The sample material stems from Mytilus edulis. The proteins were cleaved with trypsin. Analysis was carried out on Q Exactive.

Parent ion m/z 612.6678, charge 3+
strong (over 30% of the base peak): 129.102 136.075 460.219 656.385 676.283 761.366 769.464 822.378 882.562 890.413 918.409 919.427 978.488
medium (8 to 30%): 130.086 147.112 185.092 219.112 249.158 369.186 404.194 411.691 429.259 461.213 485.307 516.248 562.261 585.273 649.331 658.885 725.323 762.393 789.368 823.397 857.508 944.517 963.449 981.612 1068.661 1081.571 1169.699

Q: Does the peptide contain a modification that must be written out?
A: No modification to report.

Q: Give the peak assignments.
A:
129.102  y1-H2O
130.086  y1-NH3
147.112  y1
656.385  y5
658.885  y11^2
769.464  y6
882.562  y7
981.612  y8
1068.661  y9
1169.699  y10

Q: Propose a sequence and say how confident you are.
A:
1. TSTTEFTSVLIQQRPK	0.99

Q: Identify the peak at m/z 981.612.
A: m/z 981.612 is identified as y8, representing the last 8 residues (VLIQQRPK), charge 1+.